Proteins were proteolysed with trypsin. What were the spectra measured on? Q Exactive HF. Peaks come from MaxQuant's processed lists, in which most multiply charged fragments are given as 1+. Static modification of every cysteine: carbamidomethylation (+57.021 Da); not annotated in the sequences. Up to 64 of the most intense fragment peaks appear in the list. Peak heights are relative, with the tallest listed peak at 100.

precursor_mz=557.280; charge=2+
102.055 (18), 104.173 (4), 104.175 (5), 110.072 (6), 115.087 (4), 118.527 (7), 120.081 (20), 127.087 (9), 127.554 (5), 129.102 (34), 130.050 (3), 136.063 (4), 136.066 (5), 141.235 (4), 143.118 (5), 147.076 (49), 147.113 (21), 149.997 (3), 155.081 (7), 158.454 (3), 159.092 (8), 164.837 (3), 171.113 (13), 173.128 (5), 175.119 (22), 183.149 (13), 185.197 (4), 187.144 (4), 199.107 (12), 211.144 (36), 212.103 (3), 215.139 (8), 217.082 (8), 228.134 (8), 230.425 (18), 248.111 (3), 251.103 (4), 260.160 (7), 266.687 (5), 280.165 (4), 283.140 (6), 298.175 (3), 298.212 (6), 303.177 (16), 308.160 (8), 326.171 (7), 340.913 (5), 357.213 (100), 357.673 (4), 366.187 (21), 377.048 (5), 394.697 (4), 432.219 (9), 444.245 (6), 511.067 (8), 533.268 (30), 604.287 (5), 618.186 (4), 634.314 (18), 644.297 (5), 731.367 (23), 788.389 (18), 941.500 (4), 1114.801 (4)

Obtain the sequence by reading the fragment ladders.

The precursor at m/z 557.280, charge 2+, has a neutral mass of 1112.545 Da.

The y-ion series, read from the C-terminus, with a start of 19.018 (water plus a proton):
y1 175.119: +156.101 = R
y2 303.177: +128.058 = Q
y3 432.219: +129.042 = E
y4 533.268: +101.049 = T
y5 634.314: +101.046 = T
y6 731.367: +97.053 = P
y7 788.389: +57.022 = G
Intact peptide (MH+) less the final y ion: 325.16 = an open gap

From these steps alone: [gap 325.16]GPTTEQR.

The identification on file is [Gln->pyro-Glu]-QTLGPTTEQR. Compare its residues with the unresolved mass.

[Gln->pyro-Glu]-QTL weighs 325.164, for the gap of 325.16.
Whole peptide: calculated 1112.546 Da, measured 1112.545.

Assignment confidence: near certain
Peaks accounted for:
mz,ion
175.119,y1
303.177,y2
432.219,y3
533.268,y4
634.314,y5
731.367,y6
366.187,y6++
788.389,y7
394.697,y7++
326.171,b3
357.673,y6-NH3++
308.160,b3-H2O
298.175,a3
102.055,imm. E